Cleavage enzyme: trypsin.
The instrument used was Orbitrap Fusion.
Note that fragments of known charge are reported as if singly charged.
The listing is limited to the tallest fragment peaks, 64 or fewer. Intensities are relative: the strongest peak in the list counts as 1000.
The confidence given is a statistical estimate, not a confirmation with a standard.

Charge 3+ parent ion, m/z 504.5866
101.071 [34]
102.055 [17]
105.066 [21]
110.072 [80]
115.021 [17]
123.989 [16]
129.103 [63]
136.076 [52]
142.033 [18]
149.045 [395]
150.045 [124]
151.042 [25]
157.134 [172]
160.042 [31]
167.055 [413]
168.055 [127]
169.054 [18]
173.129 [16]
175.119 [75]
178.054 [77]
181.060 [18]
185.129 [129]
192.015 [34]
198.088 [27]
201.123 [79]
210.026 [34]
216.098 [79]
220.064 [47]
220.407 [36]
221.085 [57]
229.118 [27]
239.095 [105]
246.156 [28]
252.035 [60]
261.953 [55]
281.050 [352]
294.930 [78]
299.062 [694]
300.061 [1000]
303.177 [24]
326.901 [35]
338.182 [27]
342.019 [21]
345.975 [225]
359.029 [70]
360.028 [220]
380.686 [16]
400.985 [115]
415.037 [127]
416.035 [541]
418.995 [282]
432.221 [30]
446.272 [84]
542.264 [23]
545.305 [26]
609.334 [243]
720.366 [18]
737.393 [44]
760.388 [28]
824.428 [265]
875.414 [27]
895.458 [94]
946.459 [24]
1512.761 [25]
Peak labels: 175.119 = y(1) +R; 303.177 = y(2) +Q; 432.221 = y(3) +E; 545.305 = y(4) +I; 760.388 = y(6) +SQ; 875.414 = y(7) +D; 946.459 = y(8) +A; 542.264 = y(9)²⁺ +H; 229.118 = b(2) +VE; 201.123 = a(2); 101.071 = imm. Q; 102.055 = imm. E; 110.072 = imm. H
Call: VESLHADSQIEQR
Confidence in the match: probable
Runners-up: none in contention
Modified residues: none
Formula: C62H102N20O24
Calculated monoisotopic mass: 1510.7376 Da
Precursor mass error: +0.3 ppm
Matched intensity: 7%
Bond coverage: 9 of 12
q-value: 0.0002
Precursor neutral mass: 1510.738 Da
Residues the ladder does not order: V1-E2, S3-L4, S8-Q9